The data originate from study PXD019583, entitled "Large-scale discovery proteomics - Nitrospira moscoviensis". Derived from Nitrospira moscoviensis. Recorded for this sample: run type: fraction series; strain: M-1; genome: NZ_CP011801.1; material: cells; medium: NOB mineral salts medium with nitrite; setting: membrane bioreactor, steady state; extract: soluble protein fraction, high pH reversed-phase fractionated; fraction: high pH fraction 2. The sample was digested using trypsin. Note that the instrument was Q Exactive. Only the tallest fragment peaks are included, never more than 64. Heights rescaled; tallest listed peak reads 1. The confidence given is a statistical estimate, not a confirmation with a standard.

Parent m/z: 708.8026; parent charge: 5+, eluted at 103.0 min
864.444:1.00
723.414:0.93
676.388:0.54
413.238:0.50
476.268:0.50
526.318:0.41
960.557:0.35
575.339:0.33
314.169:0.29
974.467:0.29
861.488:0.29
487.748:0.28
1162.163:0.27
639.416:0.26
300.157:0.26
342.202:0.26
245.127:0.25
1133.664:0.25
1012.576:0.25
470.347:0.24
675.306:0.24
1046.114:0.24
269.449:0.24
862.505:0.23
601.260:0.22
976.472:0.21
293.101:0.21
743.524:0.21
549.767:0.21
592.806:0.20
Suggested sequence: LVEAIIKPFKLDEVKDALLEIGIQGMTVTEVK (confidence 0.90)
Formula: C162H275N37O48S
Intensity explained: 51%
Source protein: Nitrogen regulatory protein PII (glnB, A0A0K2G9Q0)
Location: 3-34
Organism: Nitrospira moscoviensis
Order taken from the database: L1-E3, K7-K15, D16-Q24, G25-M26, T29-K32
Peaks accounted for:
864.444 y8
676.388 y6
413.238 b4
476.268 y4
526.318 b5
575.339 y5
314.169 int. EAI
487.748 y9-18^2
639.416 b6
300.157 int. VEA
342.202 b3
245.127 int. PF
862.505 b15^2